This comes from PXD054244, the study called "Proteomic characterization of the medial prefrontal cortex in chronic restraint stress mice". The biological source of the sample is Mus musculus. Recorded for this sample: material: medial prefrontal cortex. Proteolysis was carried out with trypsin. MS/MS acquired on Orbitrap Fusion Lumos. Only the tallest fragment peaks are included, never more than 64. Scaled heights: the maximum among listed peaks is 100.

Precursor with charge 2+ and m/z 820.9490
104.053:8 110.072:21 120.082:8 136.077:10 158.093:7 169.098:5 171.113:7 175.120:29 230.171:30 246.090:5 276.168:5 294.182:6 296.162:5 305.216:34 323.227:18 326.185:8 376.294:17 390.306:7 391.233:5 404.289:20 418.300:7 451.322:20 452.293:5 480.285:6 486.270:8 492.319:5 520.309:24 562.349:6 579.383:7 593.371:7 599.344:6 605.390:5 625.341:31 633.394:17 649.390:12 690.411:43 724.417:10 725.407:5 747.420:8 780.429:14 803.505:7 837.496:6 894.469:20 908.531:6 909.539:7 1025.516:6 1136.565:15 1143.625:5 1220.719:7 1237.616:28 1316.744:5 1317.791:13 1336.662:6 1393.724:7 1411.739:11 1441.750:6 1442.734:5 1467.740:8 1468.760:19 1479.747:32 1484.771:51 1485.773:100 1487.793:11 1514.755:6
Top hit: (+304.21)-VTGSMNMLNLTR 0.99
Modifications: a TMTpro tag on the N-terminus
Molecular formula: C62[13C]7H122N18[15N]2O21S2
Calculated monoisotopic mass: 1639.8710 Da
Error: +7.6 ppm
Source protein: Small ribosomal subunit protein uS5m (Mrps5, Q99N87)
Residues: 338-349
Peaks accounted for:
- 305.22: intact tag
- 175.12: y(1)
- 1237.62: y(11)
- 894.47: b(6)
- 404.29: b(1)
- 376.29: a(1)
- 1136.57: y(10)
- 780.43: b(5)
- 649.39: b(4)
- 486.27: y(4)-17
- 104.05: imm. M
- 747.42: y(6)
- 158.09: y(1)-17
- 1025.52: b(7)
- 599.34: y(5)-17
- 562.35: b(3)
- 276.17: y(2)